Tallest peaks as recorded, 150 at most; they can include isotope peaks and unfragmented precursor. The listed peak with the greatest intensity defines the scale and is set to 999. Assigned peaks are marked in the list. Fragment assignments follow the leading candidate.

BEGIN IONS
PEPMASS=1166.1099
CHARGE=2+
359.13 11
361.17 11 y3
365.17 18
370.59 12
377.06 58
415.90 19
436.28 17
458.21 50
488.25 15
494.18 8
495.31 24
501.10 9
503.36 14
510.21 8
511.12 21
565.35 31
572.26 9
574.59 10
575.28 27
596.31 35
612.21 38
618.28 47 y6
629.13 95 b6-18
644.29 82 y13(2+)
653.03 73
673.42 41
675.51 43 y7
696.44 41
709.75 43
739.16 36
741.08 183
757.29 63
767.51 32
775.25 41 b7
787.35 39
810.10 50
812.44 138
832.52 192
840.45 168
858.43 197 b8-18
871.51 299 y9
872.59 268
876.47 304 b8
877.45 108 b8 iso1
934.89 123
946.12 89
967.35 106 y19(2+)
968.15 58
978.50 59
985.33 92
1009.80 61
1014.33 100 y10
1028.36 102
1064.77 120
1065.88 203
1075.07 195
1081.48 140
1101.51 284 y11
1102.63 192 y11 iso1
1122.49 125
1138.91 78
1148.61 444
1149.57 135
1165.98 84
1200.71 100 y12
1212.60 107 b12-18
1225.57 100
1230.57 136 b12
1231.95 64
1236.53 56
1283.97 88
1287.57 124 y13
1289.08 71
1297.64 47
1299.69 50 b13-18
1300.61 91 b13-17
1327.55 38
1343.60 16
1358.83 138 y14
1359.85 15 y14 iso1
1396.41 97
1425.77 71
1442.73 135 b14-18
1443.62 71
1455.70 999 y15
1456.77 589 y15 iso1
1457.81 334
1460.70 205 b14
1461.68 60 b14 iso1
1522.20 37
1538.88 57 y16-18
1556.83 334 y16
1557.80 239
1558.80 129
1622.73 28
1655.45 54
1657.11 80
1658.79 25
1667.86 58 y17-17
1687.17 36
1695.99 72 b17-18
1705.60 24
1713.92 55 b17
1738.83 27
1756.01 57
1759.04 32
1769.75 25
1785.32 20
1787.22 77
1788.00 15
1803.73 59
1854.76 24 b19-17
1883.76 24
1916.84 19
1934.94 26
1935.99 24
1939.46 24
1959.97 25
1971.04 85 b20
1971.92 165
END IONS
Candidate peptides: {"ADIVM(ox)TQTPASVSE(me)PVGGTVTIK": "probable"}
Modifications: oxidation on M5 and methylation on E14
Calculated monoisotopic mass: 2330.2039 Da
Error: +0.6 ppm

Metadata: Source organism: Homo sapiens. Sample conditions: strain: MCF-7; material: cells; extract: immunoprecipitate, in-gel trypsin digest. The digest was prepared with trypsin. Expect fragment mass errors of up to 0.5 m/z.